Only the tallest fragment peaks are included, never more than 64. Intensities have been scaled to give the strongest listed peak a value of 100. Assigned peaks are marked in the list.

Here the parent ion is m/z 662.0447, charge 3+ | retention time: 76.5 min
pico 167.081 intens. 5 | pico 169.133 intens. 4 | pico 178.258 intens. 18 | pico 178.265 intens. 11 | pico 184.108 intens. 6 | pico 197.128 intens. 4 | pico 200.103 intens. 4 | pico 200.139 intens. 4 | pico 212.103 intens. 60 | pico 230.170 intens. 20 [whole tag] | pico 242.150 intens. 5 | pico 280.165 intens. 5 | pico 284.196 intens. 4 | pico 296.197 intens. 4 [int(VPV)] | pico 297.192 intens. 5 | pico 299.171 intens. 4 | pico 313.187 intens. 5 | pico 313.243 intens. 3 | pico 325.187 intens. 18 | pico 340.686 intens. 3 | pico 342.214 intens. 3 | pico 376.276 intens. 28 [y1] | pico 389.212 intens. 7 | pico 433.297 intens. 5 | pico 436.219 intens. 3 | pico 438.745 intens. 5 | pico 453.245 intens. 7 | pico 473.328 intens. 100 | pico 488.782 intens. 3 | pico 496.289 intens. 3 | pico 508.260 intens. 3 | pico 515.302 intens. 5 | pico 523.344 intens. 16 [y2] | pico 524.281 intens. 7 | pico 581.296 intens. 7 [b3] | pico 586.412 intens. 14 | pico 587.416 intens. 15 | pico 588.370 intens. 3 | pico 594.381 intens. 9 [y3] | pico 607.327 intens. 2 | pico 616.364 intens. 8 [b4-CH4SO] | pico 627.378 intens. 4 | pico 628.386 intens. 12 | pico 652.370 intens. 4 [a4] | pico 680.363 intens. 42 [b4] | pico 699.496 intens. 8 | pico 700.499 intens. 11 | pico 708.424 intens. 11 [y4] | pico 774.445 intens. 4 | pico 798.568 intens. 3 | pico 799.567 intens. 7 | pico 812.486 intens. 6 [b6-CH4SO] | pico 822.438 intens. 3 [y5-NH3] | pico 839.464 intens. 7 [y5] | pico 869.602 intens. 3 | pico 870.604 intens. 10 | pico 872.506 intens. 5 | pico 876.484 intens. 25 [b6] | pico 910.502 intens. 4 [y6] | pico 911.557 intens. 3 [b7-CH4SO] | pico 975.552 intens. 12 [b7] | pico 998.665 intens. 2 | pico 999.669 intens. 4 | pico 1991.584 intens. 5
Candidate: (+229.16)-M(+15.99)FGVPVVVAMNAFK(+229.16)
Confidence: 99%
Modifications: a TMT 6/10/11-plex tag on the N-terminus, oxidation on M1 and a TMT 6/10/11-plex tag on K14
Elemental formula: C87[13C]8H152N18[15N]2O21S2
Precursor mass error: +1.6 ppm
Share of listed intensity explained: 33%
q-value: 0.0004
Neutral mass: 1983.112 Da
Probably mixed in: (+229.16)-DGIIPFLQVFGHGK(+229.16) (3+), giving y2 433.297, b3 515.302, y4 627.378, b4 628.386, y5 774.445, b6 872.506

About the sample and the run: The biological material was derived from Cricetulus griseus. Conditions of this sample: tmt channels: CHO-K1-IgG cells, CHL-YN-IgG cells, lung tissue (triplicates); fraction: 23. Digestion: trypsin. The measurements used Orbitrap Fusion Lumos as the mass spectrometer and HCD for fragmentation.